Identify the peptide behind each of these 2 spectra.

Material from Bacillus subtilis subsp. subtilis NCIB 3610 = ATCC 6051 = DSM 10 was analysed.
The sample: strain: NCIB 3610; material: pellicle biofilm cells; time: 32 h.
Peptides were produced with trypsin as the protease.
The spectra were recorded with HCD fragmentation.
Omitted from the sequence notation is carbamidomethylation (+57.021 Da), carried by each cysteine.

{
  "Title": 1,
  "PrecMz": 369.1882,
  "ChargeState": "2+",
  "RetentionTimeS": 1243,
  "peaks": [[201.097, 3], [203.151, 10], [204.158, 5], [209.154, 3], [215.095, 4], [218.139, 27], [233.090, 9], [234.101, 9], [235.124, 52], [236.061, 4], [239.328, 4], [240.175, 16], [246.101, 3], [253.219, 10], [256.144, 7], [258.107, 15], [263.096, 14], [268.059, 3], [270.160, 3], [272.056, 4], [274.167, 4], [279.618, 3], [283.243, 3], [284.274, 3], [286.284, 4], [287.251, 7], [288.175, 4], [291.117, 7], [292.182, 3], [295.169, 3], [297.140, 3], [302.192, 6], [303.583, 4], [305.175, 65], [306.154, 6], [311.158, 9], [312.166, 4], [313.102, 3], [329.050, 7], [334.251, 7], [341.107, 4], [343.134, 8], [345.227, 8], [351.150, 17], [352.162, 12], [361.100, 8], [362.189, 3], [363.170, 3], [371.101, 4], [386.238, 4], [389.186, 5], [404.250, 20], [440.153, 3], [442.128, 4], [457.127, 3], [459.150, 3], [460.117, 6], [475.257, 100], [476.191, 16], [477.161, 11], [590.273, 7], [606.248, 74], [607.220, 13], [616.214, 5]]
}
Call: MMAVSAK
Estimated confidence: 90%
Mods: none
Chemical formula: C30H56N8O9S2
Cleavages seen: 3 of 6
Protein: N5-carboxyaminoimidazole ribonucleotide synthase (purK, P12045)
Order not fixed by the main ion series: S5-K7
Assigned peaks:
305.175 → y(3)
404.250 → y(4)
263.096 → b(2)
386.238 → y(4)-H2O

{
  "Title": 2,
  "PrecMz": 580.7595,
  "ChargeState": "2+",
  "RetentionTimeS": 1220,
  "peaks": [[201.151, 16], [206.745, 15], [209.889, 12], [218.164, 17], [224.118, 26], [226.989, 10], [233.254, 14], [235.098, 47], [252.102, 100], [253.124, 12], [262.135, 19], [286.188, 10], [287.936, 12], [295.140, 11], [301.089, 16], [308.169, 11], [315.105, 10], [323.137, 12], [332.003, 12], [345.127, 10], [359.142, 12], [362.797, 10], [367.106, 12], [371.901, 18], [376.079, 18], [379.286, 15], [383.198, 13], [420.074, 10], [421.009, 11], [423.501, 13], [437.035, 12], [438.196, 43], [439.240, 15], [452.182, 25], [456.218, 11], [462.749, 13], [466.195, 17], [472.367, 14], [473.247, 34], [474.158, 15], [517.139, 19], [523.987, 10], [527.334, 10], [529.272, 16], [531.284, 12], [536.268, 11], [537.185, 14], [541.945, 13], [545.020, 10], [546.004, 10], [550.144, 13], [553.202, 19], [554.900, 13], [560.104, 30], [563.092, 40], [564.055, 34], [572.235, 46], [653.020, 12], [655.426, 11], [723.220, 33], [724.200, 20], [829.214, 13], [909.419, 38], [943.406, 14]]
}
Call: NHWYSPNDK
Estimated confidence: 99%
Mods: none
Chemical formula: C52H69N15O16
Cleavages seen: 4 of 8
Protein: Sensor histidine kinase ResE (resE, P35164)
Order not fixed by the main ion series: N1-H2, Y4-S5, P6-N7, D8-K9
Assigned peaks:
252.102 → b(2)
572.235 → prec-NH3++
438.196 → b(3)
909.419 → y(7)
473.247 → y(4)
224.118 → a(2)
262.135 → y(2)
359.142 → y(3)-NH3
456.218 → y(4)-NH3